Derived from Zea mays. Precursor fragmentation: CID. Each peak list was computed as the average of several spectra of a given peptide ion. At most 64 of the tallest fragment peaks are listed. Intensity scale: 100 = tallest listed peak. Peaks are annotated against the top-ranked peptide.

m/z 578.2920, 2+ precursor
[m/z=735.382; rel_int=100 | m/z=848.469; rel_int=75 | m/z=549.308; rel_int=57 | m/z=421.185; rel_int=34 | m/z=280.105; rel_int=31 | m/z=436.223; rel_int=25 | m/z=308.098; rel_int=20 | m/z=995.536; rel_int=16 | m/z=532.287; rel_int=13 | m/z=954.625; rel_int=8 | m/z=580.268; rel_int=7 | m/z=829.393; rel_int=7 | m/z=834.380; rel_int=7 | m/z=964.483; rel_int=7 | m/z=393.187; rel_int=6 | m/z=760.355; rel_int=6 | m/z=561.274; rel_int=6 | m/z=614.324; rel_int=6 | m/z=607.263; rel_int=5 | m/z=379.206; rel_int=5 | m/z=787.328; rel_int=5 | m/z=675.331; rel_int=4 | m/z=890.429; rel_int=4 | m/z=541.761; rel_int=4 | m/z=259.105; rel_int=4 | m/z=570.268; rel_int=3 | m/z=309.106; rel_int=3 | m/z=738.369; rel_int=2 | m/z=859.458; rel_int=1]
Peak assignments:
379.206  y3
436.223  y4
549.308  y5
735.382  y6
848.469  y7
995.536  y8
308.098  b2
421.185  b3
607.263  b4
834.380  b7
532.287  y5-17
280.105  a2
393.187  a3
309.106  b2 isotope
Peptide: C[+57.0215]FLWLGGFR, 99%
PTMs: carbamidomethylation on C1 | Formula: C56H78N14O11S | Calculated monoisotopic mass: 1154.5695 Da | Explained intensity: 85%